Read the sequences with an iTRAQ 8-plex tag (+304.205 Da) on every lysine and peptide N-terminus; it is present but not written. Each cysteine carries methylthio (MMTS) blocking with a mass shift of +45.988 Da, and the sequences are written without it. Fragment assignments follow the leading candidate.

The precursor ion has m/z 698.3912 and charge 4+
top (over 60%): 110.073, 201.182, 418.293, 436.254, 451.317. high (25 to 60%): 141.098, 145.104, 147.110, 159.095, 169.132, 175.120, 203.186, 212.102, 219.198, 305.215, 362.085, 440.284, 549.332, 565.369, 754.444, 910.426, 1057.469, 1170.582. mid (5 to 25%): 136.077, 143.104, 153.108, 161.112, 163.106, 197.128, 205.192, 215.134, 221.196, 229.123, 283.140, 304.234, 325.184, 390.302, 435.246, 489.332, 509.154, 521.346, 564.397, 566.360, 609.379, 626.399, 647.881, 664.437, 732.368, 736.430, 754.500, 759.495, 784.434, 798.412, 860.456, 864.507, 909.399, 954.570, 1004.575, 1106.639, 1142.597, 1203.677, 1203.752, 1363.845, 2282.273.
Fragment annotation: Imm-H at 110.073, int(PVQ) at 325.184, int(PCD) at 362.085, b1 at 436.254, y1 at 451.317, int(PCDF) at 509.154, a2 at 521.346, b2 at 549.332, y8-17^2 at 647.881, y10^2 at 754.444, b5 at 910.426, b6 at 1057.469, b7 at 1170.582
Best candidate: MIPCDFLIPVQTQHPIRK (0.90)
Modifications: only the fixed ones
Calculated mass: 2789.5368 Da
Precursor mass error: -0.4 ppm
Matched intensity: 34%
Cleavages seen: 7 of 17
Protein's organism: Homo sapiens
Observed mass: 2789.536 Da
Residues the ladder does not order: P3-D5, P9-R17

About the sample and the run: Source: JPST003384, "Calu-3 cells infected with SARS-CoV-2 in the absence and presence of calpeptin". Sample: Homo sapiens. The sample: strain: Calu-3; material: cells. The protease used was trypsin. What were the spectra measured on? TripleTOF 5600.